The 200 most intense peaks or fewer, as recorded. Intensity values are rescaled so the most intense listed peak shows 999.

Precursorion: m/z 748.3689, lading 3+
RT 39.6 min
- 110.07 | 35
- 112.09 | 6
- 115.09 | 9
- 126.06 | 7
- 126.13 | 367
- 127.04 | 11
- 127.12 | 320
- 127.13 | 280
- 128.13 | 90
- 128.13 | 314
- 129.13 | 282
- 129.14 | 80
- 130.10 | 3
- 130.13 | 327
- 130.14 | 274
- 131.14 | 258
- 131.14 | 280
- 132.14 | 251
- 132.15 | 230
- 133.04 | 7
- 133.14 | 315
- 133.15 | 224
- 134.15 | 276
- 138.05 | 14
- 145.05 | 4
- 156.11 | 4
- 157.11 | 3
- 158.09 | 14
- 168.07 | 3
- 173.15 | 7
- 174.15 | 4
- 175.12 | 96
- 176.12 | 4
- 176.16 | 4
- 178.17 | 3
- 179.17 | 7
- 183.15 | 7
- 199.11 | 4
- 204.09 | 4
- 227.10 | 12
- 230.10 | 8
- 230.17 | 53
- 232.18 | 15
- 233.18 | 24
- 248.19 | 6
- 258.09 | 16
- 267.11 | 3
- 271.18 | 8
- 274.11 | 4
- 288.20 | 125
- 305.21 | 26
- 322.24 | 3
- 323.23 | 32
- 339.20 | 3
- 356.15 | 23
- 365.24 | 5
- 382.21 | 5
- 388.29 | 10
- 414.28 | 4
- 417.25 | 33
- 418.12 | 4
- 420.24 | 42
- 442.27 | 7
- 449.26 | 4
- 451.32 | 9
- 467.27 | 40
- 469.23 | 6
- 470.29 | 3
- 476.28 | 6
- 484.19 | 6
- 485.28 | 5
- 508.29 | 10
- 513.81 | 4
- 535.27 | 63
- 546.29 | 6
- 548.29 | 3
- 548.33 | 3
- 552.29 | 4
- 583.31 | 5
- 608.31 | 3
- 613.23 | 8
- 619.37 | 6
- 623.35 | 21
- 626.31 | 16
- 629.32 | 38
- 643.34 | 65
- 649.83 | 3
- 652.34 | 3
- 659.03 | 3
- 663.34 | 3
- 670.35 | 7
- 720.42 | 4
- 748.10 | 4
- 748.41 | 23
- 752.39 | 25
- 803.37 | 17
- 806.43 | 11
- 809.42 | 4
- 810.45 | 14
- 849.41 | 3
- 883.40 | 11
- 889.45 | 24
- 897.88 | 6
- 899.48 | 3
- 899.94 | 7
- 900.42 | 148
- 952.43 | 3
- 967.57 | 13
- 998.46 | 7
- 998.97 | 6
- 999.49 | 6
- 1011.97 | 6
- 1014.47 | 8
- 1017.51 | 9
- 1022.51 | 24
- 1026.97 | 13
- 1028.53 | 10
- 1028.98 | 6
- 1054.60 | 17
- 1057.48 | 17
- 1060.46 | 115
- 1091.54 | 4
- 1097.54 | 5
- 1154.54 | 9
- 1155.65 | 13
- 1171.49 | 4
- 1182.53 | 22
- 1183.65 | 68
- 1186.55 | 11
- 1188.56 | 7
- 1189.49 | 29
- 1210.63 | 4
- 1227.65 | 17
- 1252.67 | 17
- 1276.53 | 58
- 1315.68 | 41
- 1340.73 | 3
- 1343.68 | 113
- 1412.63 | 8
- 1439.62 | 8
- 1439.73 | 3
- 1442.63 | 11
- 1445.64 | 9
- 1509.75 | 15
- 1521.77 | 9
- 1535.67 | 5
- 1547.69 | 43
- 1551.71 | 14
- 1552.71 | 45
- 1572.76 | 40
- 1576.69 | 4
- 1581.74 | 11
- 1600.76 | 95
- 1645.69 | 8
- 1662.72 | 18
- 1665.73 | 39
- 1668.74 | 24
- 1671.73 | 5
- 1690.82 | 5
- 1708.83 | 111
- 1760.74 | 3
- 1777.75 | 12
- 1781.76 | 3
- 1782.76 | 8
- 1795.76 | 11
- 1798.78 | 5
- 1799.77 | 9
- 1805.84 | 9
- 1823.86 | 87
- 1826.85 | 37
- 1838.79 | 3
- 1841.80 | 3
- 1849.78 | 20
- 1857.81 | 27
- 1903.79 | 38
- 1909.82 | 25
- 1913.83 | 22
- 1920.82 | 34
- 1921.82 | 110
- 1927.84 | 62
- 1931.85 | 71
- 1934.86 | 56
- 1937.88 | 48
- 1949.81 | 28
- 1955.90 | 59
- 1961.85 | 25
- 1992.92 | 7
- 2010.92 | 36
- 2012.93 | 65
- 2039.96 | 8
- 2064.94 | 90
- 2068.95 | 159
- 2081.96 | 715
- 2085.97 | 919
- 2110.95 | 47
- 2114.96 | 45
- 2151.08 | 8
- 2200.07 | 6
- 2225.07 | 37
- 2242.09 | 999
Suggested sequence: (tmtpro)-DDK(tmtpro)SEC(cam)PC(cam)PEEIR (99%)
Chemical formula: C80[13C]14H153N21[15N]4O33S2
Intensity explained: 55%
Bonds covered: 12 of 12
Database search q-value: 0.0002
From protein: Ryanodine receptor 2 (Ryr2, B0LPN4)
Measured neutral mass: 2242.085 Da
Order not shown by the fragments: none
Fragment ions:
imm. R-NH3 112.09
reporter 126.13
reporter 127.12
reporter 127.13
reporter 128.13
reporter 128.13
reporter 129.13
reporter 129.14
reporter 130.13
reporter 130.14
reporter 131.14
reporter 131.14
reporter 132.14
reporter 132.15
imm. C(cam) 133.04
reporter 133.14
reporter 133.15
reporter 134.15
y1-H2O 157.11
y1-NH3 158.09
y1 175.12
y1 isotope 176.12
y2-NH3 271.18
y2 288.20
whole tag 305.21
int. PEE 356.15
y3 417.25
int. C(cam)PC(cam) 418.12
b1 420.24
int. PEEI 469.23
int. PC(cam)PE 484.19
b2 535.27
y4 546.29
int. PC(cam)PEE 613.23
y5-NH3 626.31
y5 643.34
b6-H2O^2+ 663.34
y6 803.37
int. K(tmtpro)SEC(cam) 809.42
b9^2+ 849.41
y7-NH3 883.40
y7 900.42
b3 967.57
b4 1054.60
y8 1060.46
a5 1155.65
y9-H2O 1171.49
b5 1183.65
y9 1189.49
y10 1276.53
a6 1315.68
b6 1343.68
a8 1572.76
b8 1600.76
y11-H2O 1690.82
y11 1708.83
y12-H2O 1805.84
y12 1823.86
b10 1826.85
b11-H2O 1937.88
b11 1955.90

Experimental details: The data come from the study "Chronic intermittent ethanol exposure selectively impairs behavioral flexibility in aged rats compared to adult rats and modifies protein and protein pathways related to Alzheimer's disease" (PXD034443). The biological source of the sample is Rattus norvegicus. Experimental condition: material: hippocampus; time: young adult (8 weeks old at start); tmt mix: ethanol gavage and water gavage rats; fraction: 10. Protease for the digest: trypsin. The data come from Q Exactive HF.